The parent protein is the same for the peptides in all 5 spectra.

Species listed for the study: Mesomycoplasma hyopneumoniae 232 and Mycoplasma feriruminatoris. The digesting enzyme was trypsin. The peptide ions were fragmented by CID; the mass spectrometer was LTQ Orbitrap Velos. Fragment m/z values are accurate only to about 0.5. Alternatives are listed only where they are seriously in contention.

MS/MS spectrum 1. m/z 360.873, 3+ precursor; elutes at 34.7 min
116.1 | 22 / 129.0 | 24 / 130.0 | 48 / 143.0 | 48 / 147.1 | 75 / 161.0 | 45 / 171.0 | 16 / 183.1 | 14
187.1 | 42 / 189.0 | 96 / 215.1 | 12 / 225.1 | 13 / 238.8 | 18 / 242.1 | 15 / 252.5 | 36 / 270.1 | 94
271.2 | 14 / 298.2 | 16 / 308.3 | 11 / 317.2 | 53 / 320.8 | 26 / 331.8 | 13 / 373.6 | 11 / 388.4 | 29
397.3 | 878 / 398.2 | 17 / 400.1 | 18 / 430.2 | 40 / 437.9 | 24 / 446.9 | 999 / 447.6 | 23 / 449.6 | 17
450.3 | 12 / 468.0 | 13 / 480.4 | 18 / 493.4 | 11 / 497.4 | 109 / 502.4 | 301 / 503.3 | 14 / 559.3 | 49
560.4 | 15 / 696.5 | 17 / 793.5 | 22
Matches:
1. STVPHEIAVK - 99%
Assignments: 147.1: y(1), 317.2: y(3), 430.2: y(4), 559.3: y(5), 793.5: y(7), 397.3: y(7)++, 446.9: y(8)++, 497.4: y(9)++, 189.0: b(2), 129.0: y(1)-H2O, 130.0: y(1)-NH3, 388.4: y(7)-H2O++, 437.9: y(8)-H2O++, 270.1: b(3)-H2O, 161.0: a(2), 560.4: y(5) 13C

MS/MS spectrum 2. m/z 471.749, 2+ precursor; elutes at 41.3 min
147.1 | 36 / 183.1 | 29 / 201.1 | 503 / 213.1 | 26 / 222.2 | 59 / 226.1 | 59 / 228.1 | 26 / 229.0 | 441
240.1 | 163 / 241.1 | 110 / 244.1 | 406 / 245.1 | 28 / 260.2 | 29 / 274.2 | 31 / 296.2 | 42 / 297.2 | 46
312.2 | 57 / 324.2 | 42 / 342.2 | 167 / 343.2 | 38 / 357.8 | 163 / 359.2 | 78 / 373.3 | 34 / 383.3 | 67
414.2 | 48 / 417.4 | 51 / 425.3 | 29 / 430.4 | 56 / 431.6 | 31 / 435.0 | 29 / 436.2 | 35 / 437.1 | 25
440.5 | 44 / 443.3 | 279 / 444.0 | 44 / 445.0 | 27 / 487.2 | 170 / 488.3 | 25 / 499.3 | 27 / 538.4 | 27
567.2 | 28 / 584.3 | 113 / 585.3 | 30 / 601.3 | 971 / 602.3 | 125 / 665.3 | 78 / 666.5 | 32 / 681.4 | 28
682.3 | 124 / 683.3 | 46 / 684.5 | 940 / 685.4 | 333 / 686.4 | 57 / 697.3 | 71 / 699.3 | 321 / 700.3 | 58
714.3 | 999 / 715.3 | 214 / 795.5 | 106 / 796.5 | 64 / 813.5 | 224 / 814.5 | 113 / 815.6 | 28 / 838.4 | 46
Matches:
1. DLLNQDPK - 99%
Assignments: 147.1: y(1), 244.1: y(2), 359.2: y(3), 487.2: y(4), 601.3: y(5), 714.3: y(6), 357.8: y(6)++, 414.2: y(7)++, 229.0: b(2), 342.2: b(3), 584.3: b(5), 699.3: b(6), 226.1: y(2)-H2O, 697.3: y(6)-NH3, 324.2: b(3)-H2O, 567.2: b(5)-NH3, 681.4: b(6)-H2O, 682.3: b(6)-NH3, 201.1: a(2), 488.3: y(4) 13C, 585.3: b(5) 13C, 602.3: y(5) 13C, 683.3: b(6)-NH3 13C, 700.3: b(6) 13C, 715.3: y(6) 13C

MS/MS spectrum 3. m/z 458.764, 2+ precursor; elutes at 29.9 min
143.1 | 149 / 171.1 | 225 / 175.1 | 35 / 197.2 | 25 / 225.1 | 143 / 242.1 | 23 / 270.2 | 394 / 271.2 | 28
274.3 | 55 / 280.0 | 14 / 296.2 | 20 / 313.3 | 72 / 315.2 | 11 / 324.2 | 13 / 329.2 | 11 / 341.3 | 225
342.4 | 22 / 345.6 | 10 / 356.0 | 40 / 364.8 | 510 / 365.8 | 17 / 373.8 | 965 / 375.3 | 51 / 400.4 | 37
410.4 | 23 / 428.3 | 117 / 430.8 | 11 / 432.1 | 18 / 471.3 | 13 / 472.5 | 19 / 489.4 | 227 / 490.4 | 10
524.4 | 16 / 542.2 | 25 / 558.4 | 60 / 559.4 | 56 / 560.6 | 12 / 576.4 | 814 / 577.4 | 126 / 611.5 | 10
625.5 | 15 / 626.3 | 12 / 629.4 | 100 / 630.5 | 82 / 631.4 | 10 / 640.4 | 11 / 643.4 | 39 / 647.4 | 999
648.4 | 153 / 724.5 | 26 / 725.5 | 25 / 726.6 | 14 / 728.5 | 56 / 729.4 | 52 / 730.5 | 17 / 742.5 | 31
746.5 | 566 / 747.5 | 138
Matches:
1. GIVASNTVR - 99%
Assignments: 175.1: y(1), 274.3: y(2), 375.3: y(3), 489.4: y(4), 576.4: y(5), 647.4: y(6), 746.5: y(7), 373.8: y(7)++, 171.1: b(2), 270.2: b(3), 341.3: b(4), 428.3: b(5), 643.4: b(7), 742.5: b(8), 558.4: y(5)-H2O, 629.4: y(6)-H2O, 728.5: y(7)-H2O, 364.8: y(7)-H2O++, 410.4: b(5)-H2O, 724.5: b(8)-H2O, 143.1: a(2), 242.1: a(3), 313.3: a(4), 400.4: a(5), 490.4: y(4) 13C, 577.4: y(5) 13C, 648.4: y(6) 13C, 747.5: y(7) 13C

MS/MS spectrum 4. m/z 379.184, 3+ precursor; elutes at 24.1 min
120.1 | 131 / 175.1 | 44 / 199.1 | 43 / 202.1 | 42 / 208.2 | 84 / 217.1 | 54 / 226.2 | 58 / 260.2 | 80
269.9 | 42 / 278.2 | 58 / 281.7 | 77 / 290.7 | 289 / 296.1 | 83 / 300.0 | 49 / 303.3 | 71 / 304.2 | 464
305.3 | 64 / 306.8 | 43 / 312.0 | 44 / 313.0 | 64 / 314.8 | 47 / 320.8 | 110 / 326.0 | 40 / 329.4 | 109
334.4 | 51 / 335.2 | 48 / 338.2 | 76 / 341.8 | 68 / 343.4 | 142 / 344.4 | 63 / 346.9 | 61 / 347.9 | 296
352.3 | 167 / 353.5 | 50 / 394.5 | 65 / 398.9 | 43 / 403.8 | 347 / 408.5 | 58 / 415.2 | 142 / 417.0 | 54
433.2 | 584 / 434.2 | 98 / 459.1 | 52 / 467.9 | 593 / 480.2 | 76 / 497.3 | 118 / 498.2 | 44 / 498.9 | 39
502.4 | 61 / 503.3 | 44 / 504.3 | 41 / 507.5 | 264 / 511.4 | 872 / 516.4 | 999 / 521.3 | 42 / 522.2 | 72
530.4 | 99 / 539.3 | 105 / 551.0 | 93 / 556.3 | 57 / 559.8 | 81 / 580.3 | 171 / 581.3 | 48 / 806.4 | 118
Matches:
1. NSKPEFEER - 99%
Assignments: 175.1: y(1), 304.2: y(2), 433.2: y(3), 580.3: y(4), 290.7: y(4)++, 806.4: y(6), 403.8: y(6)++, 467.9: y(7)++, 511.4: y(8)++, 202.1: b(2), 556.3: b(5), 352.3: b(6)++, 415.2: y(3)-H2O, 343.4: b(6)-H2O++, 120.1: imm F, 434.2: y(3) 13C, 581.3: y(4) 13C

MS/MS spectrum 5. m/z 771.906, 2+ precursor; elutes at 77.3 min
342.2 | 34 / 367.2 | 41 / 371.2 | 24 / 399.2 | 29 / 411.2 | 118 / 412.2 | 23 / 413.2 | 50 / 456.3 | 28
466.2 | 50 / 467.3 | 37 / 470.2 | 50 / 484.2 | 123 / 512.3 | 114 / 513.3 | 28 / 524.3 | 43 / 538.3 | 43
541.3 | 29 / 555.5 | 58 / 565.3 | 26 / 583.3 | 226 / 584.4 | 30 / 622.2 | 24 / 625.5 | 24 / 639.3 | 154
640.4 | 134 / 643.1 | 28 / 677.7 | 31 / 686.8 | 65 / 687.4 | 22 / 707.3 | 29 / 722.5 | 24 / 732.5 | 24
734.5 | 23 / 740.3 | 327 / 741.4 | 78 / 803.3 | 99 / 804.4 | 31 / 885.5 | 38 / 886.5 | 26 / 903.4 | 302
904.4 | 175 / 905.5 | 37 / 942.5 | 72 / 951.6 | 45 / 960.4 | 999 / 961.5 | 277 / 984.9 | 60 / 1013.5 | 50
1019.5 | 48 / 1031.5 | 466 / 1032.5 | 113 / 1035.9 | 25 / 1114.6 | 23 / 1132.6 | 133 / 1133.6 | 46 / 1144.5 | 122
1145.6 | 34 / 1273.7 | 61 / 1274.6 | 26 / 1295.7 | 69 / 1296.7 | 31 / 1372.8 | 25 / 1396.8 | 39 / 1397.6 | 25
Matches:
1. AVVELAGYTDIYTK - 99%
Assignments: 411.2: y(3), 524.3: y(4), 639.3: y(5), 740.3: y(6), 903.4: y(7), 960.4: y(8), 1031.5: y(9), 1144.5: y(10), 1273.7: y(11), 1372.8: y(12), 399.2: b(4), 512.3: b(5), 583.3: b(6), 640.4: b(7), 803.3: b(8), 1019.5: b(10), 1132.6: b(11), 1295.7: b(12), 1396.8: b(13), 885.5: y(7)-H2O, 1013.5: y(9)-H2O, 565.3: b(6)-H2O, 1114.6: b(11)-H2O, 371.2: a(4), 484.2: a(5), 412.2: y(3) 13C, 513.3: b(5) 13C, 584.4: b(6) 13C, 741.4: y(6) 13C, 804.4: b(8) 13C, 961.5: y(8) 13C, 1032.5: y(9) 13C, 1133.6: b(11) 13C, 1145.6: y(10) 13C, 1274.6: y(11) 13C, 1296.7: b(12) 13C, 1397.6: b(13) 13C

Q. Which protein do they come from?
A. Small ribosomal subunit protein uS5 (rpsE, Q601J7, Mesomycoplasma hyopneumoniae).

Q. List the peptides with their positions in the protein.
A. DLLNQDPK (10-17), NSKPEFEER (52-60), STVPHEIAVK (126-135), GIVASNTVR (151-159), AVVELAGYTDIYTK (160-173).

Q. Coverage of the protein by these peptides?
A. Coverage = 50/216 residues = 23%.